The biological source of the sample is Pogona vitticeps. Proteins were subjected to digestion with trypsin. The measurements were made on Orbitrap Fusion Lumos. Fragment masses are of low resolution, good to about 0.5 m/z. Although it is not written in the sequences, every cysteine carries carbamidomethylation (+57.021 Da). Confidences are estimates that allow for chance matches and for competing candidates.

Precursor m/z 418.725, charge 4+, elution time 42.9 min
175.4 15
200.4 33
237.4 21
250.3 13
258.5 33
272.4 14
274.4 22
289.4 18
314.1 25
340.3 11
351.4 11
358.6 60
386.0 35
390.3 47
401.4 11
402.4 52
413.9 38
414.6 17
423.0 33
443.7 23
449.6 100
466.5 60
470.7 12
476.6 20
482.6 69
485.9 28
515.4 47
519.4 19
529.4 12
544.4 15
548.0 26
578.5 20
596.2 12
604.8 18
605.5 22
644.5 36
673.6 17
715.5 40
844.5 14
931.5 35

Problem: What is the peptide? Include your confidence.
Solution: NIVHNYSEAEIKVR - 99%

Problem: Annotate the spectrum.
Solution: y(11)^3 at 449.6; y(12)^3 at 482.6; y(6)^2 at 358.6; y(8)^2 at 466.5; y(3) at 402.4; y(4) at 515.4; y(6) at 715.5; y(5) at 644.5; y(8) at 931.5; y(7)^2 at 423.0; y(4)^2 at 258.5; y(9)^2 at 548.0; y(10)^2 at 604.8; y(11)^2 at 673.6; y(7) at 844.5

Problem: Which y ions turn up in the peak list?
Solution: y3, y4, y5, y6, y7, y8, y9, y10, y11 and y12.

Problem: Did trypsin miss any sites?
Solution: 1 skipped, after K12.

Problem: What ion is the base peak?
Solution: m/z 449.6 is due to y(11)^3, that is, the last 11 residues (HNYSEAEIKVR), charge 3+.

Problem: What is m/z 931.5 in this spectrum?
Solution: The annotation at m/z 931.5 is y(8), which stands for the last 8 residues (SEAEIKVR), charge 1+.